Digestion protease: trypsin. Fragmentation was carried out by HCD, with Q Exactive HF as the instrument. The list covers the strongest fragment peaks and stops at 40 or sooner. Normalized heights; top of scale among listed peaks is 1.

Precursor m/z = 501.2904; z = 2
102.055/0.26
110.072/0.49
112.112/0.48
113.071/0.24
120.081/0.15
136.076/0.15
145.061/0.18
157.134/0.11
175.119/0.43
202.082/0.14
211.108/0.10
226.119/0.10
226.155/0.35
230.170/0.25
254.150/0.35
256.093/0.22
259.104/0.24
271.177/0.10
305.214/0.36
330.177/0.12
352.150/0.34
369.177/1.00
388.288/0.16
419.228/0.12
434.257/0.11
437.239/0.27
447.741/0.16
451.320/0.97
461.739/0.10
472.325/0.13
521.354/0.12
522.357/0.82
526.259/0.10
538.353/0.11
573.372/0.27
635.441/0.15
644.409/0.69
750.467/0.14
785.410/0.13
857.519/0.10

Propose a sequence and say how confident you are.
1) SGGGVATAILR	near certain, 99%

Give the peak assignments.
145.061: b2, 175.119: y1, 202.082: b3, 259.104: b4, 271.177: y2-NH3, 472.325: y4, 573.372: y5, 644.409: y6, 857.519: y9

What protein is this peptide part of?
Chaperone protein dnaJ 13 (ATJ13, Q39079), residues 176 to 186 (shared; other genes: 2).

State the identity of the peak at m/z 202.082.
The signal at m/z 202.082 corresponds to b3, namely the first 3 residues (SGG), charge 1+.

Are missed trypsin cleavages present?
No missed sites.

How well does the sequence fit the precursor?
Calc. m/z 501.2905, error -0.3 ppm.